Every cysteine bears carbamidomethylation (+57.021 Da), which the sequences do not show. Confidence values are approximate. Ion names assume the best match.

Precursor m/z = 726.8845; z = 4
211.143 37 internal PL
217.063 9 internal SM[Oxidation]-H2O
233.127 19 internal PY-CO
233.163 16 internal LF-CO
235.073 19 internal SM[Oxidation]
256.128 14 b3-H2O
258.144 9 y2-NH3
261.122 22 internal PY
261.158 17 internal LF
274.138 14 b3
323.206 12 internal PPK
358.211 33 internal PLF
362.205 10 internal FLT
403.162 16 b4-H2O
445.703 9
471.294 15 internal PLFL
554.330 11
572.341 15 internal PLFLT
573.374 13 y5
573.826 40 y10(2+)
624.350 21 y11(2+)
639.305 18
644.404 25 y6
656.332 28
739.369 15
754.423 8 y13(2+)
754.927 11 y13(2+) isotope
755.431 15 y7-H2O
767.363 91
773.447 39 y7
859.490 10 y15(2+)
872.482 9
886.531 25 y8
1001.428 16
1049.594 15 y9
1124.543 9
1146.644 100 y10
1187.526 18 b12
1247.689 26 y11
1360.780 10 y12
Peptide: SVSM[Oxidation]PPKGDSGQPLFLTPYIEAGKIQK, probability 0.90
Modified residues: oxidation on M4
Calculated monoisotopic mass: 2903.5103 Da
Precursor mass error: -0.5 ppm
Protein: Probable serine carboxypeptidase CPVL (CPVL, Q9H3G5)
Protein positions: 30-56
Measured neutral mass: 2903.509 Da
Residues the ladder does not order: S1-S3, M4-Q12, P13-L14, G23-K27

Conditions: The specimen is from Homo sapiens. Conditions of this sample: strain: MDA-MB-231; material: conditioned medium (secretome); method: SILAC, Q Exactive. The proteins underwent trypsin digestion. Ions fragmented via HCD.